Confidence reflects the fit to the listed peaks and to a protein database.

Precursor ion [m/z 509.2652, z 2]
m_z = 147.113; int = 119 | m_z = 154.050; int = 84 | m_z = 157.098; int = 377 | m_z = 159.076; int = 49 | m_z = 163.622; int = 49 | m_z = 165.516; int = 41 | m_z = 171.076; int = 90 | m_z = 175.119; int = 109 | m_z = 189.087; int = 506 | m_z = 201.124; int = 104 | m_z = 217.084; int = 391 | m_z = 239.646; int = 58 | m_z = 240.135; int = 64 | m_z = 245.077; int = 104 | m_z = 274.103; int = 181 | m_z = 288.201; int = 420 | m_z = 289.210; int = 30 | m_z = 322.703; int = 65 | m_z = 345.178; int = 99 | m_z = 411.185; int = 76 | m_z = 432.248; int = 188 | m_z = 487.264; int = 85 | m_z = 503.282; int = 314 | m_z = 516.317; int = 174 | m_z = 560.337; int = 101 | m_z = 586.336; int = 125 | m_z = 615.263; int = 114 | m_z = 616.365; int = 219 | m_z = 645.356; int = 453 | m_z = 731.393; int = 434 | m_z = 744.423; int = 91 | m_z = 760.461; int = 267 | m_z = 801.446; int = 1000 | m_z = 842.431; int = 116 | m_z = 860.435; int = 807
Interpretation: SEGVELDLR
Confidence: firm, 99%
Chemical formula: C42H72N12O17; Calculated monoisotopic mass: 1016.5138 Da; Backbone bonds with an ion: 6 of 8; Measured neutral mass: 1016.516 Da
Identified fragments:
m_z = 147.113; int = 119; annotation = ? | m_z = 154.050; int = 84; annotation = ? | m_z = 157.098; int = 377; annotation = int(GV) | m_z = 159.076; int = 49; annotation = ? | m_z = 163.622; int = 49; annotation = ? | m_z = 165.516; int = 41; annotation = ? | m_z = 171.076; int = 90; annotation = ? | m_z = 175.119; int = 109; annotation = y1 | m_z = 189.087; int = 506; annotation = a2 | m_z = 201.124; int = 104; annotation = ? | m_z = 217.084; int = 391; annotation = b2 | m_z = 239.646; int = 58; annotation = ? | m_z = 240.135; int = 64; annotation = ? | m_z = 245.077; int = 104; annotation = ? | m_z = 274.103; int = 181; annotation = b3 | m_z = 288.201; int = 420; annotation = y2 | m_z = 289.210; int = 30; annotation = ? | m_z = 322.703; int = 65; annotation = ? | m_z = 345.178; int = 99; annotation = ? | m_z = 411.185; int = 76; annotation = ? | m_z = 432.248; int = 188; annotation = ? | m_z = 487.264; int = 85; annotation = ? | m_z = 503.282; int = 314; annotation = ? | m_z = 516.317; int = 174; annotation = y4 | m_z = 560.337; int = 101; annotation = ? | m_z = 586.336; int = 125; annotation = ? | m_z = 615.263; int = 114; annotation = ? | m_z = 616.365; int = 219; annotation = ? | m_z = 645.356; int = 453; annotation = y5 | m_z = 731.393; int = 434; annotation = ? | m_z = 744.423; int = 91; annotation = y6 | m_z = 760.461; int = 267; annotation = ? | m_z = 801.446; int = 1000; annotation = y7 | m_z = 842.431; int = 116; annotation = ? | m_z = 860.435; int = 807; annotation = ?

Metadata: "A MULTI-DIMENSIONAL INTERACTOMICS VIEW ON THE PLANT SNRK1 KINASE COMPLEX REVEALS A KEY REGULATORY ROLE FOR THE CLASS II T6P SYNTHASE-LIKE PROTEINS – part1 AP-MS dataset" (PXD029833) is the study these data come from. Organism(s): Arabidopsis thaliana. Digestion was done with trypsin.